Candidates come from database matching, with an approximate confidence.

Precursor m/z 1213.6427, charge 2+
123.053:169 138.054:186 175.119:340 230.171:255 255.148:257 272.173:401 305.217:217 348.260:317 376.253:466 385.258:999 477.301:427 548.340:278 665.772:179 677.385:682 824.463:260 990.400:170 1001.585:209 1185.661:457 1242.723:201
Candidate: [TMTpro]-ATAEFSTQTPSLTLSSDIPR
Certainty: very likely, 90%
Formula: C99[13C]7H173N25[15N]2O37; Calculated monoisotopic mass: 2425.2661 Da; Error: +1.9 ppm; Matched intensity: 75%; Bonds covered: 8 of 19; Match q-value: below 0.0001; Stretches of unproven order: F5-T9, P10-D17
Annotation:
123.053 169 unknown
138.054 186 unknown
175.119 340 y1
230.171 255 unknown
255.148 257 y2-NH3
272.173 401 y2
305.217 217 tag ion
348.260 317 a1
376.253 466 b1
385.258 999 y3
477.301 427 b2
548.340 278 b3
665.772 179 unknown
677.385 682 b4
824.463 260 unknown
990.400 170 unknown
1001.585 209 unknown
1185.661 457 y11
1242.723 201 unknown

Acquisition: Sample: Mus musculus. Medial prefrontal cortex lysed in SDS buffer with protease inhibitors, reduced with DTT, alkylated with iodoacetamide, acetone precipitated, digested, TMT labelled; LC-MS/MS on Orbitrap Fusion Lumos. Recorded for this sample: material: medial prefrontal cortex. Cleavage enzyme: trypsin. Measured on Orbitrap Fusion Lumos.